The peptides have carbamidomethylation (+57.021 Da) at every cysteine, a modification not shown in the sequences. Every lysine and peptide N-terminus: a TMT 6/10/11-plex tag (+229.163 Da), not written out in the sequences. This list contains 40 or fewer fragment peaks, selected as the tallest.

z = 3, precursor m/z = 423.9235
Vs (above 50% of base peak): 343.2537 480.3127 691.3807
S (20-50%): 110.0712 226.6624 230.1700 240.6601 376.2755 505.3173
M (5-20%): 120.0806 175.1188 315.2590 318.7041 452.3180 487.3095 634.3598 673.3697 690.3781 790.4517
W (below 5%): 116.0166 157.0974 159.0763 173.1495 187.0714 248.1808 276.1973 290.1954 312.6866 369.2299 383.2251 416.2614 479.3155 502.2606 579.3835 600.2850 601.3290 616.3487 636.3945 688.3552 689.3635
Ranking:
- IHVGEEK (confidence 0.99)
Chemical formula: C51[13C]8H98N12[15N]2O16 | Monoisotopic mass: 1268.7494 Da | Source protein: Seizure 6-like protein (SEZ6L, Q9BYH1) | Protein positions: 658-664 | Precursor neutral mass: 1268.749 Da | Order taken from the database: none
Peaks accounted for: 110.0712: imm(H), 157.0974: int VG, 159.0763: int GE-CO, 187.0714: int GE, 230.1700: cleaved tag, 240.6601: b2(2+), 290.1954: b3(2+), 315.2590: a1, 318.7041: b4(2+), 343.2537: b1, 376.2755: y1, 383.2251: b5(2+), 452.3180: a2, 480.3127: b2, 487.3095: y2-H2O, 505.3173: y2, 579.3835: b3, 616.3487: y3-H2O, 634.3598: y3, 673.3697: y4-H2O, 691.3807: y4, 790.4517: y5

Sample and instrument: Sample source (organism): Homo sapiens. The sample: material: vitreous humor. Digestion enzyme: trypsin. Run on Orbitrap Exploris 480, fragmented with HCD.